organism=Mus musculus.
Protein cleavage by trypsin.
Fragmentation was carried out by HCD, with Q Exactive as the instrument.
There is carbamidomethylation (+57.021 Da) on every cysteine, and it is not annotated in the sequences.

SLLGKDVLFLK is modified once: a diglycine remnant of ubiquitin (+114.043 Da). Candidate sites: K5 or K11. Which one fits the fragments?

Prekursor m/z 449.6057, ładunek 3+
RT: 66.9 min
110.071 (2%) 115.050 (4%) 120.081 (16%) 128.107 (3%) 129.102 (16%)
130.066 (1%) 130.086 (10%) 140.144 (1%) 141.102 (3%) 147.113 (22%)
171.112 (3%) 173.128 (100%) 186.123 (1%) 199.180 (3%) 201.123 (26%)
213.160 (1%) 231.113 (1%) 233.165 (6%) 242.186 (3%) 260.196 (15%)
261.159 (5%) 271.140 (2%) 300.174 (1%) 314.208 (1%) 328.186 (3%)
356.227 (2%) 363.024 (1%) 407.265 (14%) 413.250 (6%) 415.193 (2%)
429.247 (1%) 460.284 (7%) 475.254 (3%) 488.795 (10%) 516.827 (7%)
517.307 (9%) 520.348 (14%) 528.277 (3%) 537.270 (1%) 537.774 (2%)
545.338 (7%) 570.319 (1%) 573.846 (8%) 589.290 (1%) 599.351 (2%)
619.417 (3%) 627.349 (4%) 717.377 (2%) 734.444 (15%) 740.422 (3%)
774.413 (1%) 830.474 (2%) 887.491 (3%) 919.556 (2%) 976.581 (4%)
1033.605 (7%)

The evidence from y1 at 147.113, y2 at 260.196 and y6 at 734.444 fits K5 and not K11. Assigned site K5: SLLGK[GG]DVLFLK.

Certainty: 99%
Identified fragments: 120.081 is imm F, 129.102 is y1-H2O, 130.086 is y1-NH3, 147.113 is y1, 171.112 is int(LG), 173.128 is a2, 201.123 is b2, 213.160 is int(VL), 233.165 is int(LF-CO), 242.186 is y2-H2O, 260.196 is y2, 261.159 is int(LF), 314.208 is b3, 328.186 is int(DVL), 407.265 is y3, 413.250 is int(LGK[GG]), 415.193 is int(GK[GG]D), 475.254 is int(DVLF), 488.795 is y7++, 517.307 is y8++, 520.348 is y4, 528.277 is int(LGK[GG]D), 573.846 is y9++, 619.417 is y5, 734.444 is y6, 976.581 is y7, 1033.605 is y8